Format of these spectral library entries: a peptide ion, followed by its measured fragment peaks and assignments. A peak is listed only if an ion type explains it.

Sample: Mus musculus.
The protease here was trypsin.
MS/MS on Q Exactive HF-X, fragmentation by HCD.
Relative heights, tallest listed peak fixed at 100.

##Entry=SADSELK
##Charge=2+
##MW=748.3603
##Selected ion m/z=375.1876
60.045(25) (a1)
84.081(72) (imm. K-NH3)
86.097(80) (imm. L/I)
129.102(76) (y1-H2O)
131.082(100) (a2)
147.113(61) (y1)
260.197(24) (y2)
476.274(16) (y4)
591.299(39) (y5)
662.338(10) (y6)
Match confidence: very strong, 98%

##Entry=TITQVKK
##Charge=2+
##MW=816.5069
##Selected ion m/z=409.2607
72.082(9) (imm. V)
74.061(8) (a1)
84.082(20) (imm. K-NH3)
86.097(26) (imm. L/I)
129.103(39) (y1-H2O)
147.113(16) (y1)
187.145(100) (a2)
215.140(13) (b2)
329.182(7) (int(TQV))
374.276(5) (y3)
603.383(36) (y5)
716.463(1) (y6)
Match confidence: strong, 85%